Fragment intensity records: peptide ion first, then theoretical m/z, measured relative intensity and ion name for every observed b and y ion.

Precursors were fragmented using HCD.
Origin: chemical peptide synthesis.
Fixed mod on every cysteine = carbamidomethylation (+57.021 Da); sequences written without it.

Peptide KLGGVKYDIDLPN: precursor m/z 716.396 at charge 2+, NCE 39
(230.114, 100) "y2"
(133.061, 8) "y1"
(455.298, 7) "b5"
(1089.594, 4) "b10"
(299.208, 4) "b3"
(861.483, 4) "b8"
(583.393, 4) "b6"
(343.198, 3) "y3"
(242.186, 2) "b2"
(974.567, 2) "b9"
(431.245, 2) "b8++"
(1202.678, 1) "b11"
(545.301, 1) "b10++"
(746.456, 1) "b7"
(356.229, 1) "b4"
(487.787, 1) "b9++"
(977.494, 1) "y8"
(571.309, 1) "y5"
(373.732, 1) "b7++"

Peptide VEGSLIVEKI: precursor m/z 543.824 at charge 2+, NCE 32
(858.529, 100) "y8"
(229.118, 78) "b2"
(260.197, 51) "y2"
(488.308, 45) "y4"
(987.572, 43) "y9"
(389.239, 30) "y3"
(601.392, 24) "y5"
(599.340, 20) "b6"
(486.256, 13) "b5"
(132.102, 12) "y1"
(286.140, 12) "b3"
(714.476, 10) "y6"
(801.508, 7) "y7"
(373.172, 6) "b4"

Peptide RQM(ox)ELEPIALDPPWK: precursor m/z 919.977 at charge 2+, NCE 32
(527.298, 100) "y4"
(1312.657, 37) "b11"
(430.245, 10) "y3"
(803.372, 6) "b6"
(333.192, 3) "y2"
(1197.630, 3) "b10"
(1084.546, 2) "b9"
(450.716, 2) "b7++"
(1036.583, 2) "y9"
(1013.508, 2) "b8"
(147.113, 2) "y1"
(542.776, 1) "b9++"
(705.358, 1) "b12++"
(642.325, 1) "y5"
(507.258, 1) "b8++"
(674.329, 1) "b5"
(826.446, 1) "y7"

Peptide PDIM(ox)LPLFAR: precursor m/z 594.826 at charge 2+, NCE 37
(603.361, 100) "y5"
(213.087, 74) "b2"
(716.445, 41) "y6"
(326.171, 24) "b3"
(473.206, 22) "b4"
(175.119, 18) "y1"
(863.481, 17) "y7"
(1091.592, 10) "y9"
(976.565, 7) "y8"
(506.309, 5) "y4"
(246.156, 4) "y2"
(393.224, 4) "y3"
(302.184, 1) "y5++"